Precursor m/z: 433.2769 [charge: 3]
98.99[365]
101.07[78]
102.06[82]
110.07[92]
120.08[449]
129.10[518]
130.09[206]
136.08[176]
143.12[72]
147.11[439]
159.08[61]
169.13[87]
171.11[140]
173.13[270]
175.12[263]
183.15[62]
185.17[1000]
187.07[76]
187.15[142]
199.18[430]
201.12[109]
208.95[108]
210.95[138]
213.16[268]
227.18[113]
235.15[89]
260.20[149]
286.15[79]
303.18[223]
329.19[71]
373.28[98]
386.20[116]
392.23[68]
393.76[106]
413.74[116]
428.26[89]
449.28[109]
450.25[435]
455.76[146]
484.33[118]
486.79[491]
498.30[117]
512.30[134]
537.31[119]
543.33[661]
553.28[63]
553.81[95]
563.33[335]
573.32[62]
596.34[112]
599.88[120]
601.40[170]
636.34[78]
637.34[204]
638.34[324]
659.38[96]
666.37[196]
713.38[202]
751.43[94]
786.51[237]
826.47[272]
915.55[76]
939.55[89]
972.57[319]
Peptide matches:
1. VILGEGKLDILK | very high, 99%
PTMs: none | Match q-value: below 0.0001 | Precursor neutral mass: 1296.809 Da
Fragment annotation: 185.17: a2+, 543.33: y10++, 129.10: y1-H2O+, 486.79: y9++, 147.11: y1+, 972.57: y9+, 213.16: b2+, 786.51: y7+, 130.09: y1-NH3+, 260.20: y2+, 187.15: y3++, 599.88: y11++, 449.28: y8-H2O++, 393.76: y7++, 373.28: y3+, 102.06: imm(E), 915.55: y8+
Likely also present: KQEPIKDALM(ox)LFQR (4+), giving 175.12: y1+, 303.18: y2+, 386.20: b3+, 450.25: y3+, 563.33: y4+, 596.34: b5+

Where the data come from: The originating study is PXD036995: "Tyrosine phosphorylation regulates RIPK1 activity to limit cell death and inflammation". Biological source: Homo sapiens. The study asks how tyrosine phosphorylation of RIPK1 regulates TNF-induced cell death and inflammation. For the proteomics part, Flag-tagged human RIPK1 was overexpressed in HEK293T cells and immunoprecipitated to identify associated proteins, including candidate kinases, by LC-MS/MS of excised gel bands. Sample details: strain: HEK293T; material: cells; genotype: overexpression of Flag-tagged human RIPK1; treatment: anti-Flag pull-down of Flag-RIPK1; extract: anti-Flag immunoprecipitate, in-gel tryptic digest. Enzyme used for proteolysis: trypsin. Run on Orbitrap Fusion, fragmented with HCD.